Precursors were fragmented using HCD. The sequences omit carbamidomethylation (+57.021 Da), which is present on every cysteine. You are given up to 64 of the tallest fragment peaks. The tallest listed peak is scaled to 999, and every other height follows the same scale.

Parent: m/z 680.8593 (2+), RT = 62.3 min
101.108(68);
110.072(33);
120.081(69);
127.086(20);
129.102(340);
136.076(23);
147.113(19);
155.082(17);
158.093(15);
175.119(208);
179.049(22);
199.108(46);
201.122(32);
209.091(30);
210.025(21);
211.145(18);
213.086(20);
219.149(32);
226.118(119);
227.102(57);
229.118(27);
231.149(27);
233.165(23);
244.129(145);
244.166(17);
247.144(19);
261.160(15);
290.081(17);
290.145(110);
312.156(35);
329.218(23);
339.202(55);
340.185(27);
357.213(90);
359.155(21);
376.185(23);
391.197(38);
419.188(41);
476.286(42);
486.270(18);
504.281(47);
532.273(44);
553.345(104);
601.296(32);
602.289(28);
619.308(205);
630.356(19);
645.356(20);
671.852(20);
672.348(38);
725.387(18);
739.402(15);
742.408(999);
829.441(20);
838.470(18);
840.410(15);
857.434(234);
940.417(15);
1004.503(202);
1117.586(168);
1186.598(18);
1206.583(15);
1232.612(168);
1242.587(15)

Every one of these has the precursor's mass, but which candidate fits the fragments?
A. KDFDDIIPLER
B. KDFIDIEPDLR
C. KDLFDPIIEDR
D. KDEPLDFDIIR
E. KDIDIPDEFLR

C

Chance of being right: 99%
Fragment annotation: 101.108 a(1); 120.081 imm(F); 158.093 y(1)-NH3; 175.119 y(1); 201.122 DL-CO internal; 211.145 PI internal; 213.086 DP internal; 226.118 b(2)-H2O; 227.102 b(2)-NH3; 229.118 DL internal; 233.165 LF-CO internal; 244.129 b(2); 261.160 LF internal; 290.145 y(2); 329.218 a(3); 339.202 b(3)-H2O; 340.185 b(3)-NH3; 357.213 b(3); 376.185 DLF internal; 419.188 y(3); 476.286 a(4); 486.270 b(4)-H2O; 504.281 b(4); 532.273 y(4); 601.296 b(5)-H2O; 619.308 b(5); 645.356 y(5); 671.852 p-H2O^2+; 672.348 p-NH3^2+; 725.387 y(6)-NH3; 742.408 y(6); 829.441 b(7); 840.410 y(7)-NH3; 857.434 y(7); 1004.503 y(8); 1117.586 y(9); 1186.598 b(10); 1232.612 y(10)